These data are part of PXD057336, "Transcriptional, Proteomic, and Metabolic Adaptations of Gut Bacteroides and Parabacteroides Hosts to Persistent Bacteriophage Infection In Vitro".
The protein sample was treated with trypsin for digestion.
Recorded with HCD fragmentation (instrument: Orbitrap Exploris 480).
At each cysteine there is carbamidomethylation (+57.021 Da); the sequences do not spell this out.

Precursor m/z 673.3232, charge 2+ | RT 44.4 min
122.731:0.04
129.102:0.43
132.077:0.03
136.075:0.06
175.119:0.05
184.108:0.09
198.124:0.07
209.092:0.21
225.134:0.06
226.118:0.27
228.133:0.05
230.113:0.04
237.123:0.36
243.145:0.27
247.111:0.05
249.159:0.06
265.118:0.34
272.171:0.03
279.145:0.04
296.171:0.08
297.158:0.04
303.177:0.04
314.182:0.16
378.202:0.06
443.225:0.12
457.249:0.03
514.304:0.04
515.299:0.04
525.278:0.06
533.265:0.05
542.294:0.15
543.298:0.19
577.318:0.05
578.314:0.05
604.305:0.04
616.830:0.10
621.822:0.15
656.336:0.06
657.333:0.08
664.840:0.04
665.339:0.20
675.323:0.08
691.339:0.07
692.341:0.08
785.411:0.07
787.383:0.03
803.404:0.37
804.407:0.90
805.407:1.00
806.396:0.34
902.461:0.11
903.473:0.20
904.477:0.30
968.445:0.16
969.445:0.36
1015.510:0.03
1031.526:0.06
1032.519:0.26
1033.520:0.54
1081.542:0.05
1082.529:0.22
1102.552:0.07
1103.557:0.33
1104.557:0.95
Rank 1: TYIYNSATEQR, good
Modifications: none | Elemental formula: C58H88N16O21 | Bond coverage: 7 of 10 | Taxon: Bacteroides intestinalis | Observed mass: 1344.632 Da
Ions assigned:
  136.075 immonium Y
  175.119 y1
  237.123 a2
  247.111 b2-H2O
  265.118 b2
  303.177 y2
  378.202 b3
  533.265 y4
  604.305 y5
  691.339 y6
  968.445 y8
Likely co-fragmented peptide: NKAEVPEGTFPR, charge 2, m/z 672.85; its peaks: b2 243.145, y2 272.171, b3 314.182, b4 443.225, b5 542.294, y7 803.404, y10 1102.552